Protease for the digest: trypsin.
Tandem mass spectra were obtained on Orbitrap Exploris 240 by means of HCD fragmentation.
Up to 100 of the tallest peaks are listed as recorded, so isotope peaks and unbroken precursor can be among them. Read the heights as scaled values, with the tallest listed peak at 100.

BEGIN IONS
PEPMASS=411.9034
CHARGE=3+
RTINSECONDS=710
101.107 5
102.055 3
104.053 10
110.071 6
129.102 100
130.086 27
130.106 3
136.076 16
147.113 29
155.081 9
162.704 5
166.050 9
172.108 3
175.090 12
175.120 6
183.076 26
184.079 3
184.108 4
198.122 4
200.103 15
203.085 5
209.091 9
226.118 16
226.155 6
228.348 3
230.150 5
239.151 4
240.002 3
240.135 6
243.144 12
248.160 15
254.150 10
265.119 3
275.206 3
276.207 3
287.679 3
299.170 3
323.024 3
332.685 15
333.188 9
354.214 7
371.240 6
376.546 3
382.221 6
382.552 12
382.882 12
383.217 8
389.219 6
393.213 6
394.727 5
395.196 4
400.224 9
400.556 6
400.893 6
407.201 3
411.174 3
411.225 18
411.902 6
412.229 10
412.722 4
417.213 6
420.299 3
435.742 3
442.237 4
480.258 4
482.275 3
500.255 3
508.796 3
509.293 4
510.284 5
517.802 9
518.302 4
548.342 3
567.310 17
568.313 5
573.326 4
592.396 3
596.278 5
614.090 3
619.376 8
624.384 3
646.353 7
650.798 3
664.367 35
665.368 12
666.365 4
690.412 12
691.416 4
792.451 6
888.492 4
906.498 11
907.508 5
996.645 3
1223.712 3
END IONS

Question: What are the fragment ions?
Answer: y1 = 147.113 | y2 = 248.160 | y4 = 510.284 | y5 = 567.310 | y6 = 664.367 | y6^2+ = 332.685 | y7 = 792.451 | y8 = 906.498 | y9^2+ = 517.802 | b2 = 200.103 | b4 = 442.237 | y1-H2O = 129.102 | y1-NH3 = 130.086 | y2-H2O = 230.150 | y3-H2O = 393.213 | y6-H2O = 646.353 | y8-H2O = 888.492 | y9-H2O^2+ = 508.796 | y9-NH3^2+ = 509.293 | y10-NH3^2+ = 573.326 | b2-NH3 = 183.076 | a2 = 172.108 | parent^3+ = 411.902 | PG internal = 155.081 | KP internal = 226.155 | KN internal = 243.144 | PGV internal = 254.150 | KNK internal = 371.240 | PGVY internal = 417.213 | immonium K = 101.107 | immonium Y = 136.076 | y1-H2O isotope = 130.106 | b2-NH3 isotope = 184.079 | y6^2+ isotope = 333.188 | y9^2+ isotope = 518.302 | y5 isotope = 568.313 | y6 isotope = 665.368 | y6 2nd isotope = 666.365 | y8 isotope = 907.508

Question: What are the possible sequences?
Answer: {"AQKNKPGVYTK": 0.99}

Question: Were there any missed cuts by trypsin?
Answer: Yes: after K3 (1 in all).

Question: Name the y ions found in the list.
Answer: y1, y2, y4, y5, y6, y7, y8 and y9.

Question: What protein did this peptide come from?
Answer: Serine protease 1 (PRSS1, P07477), residues 221 to 231 (not unique: other genes encoding it, 2).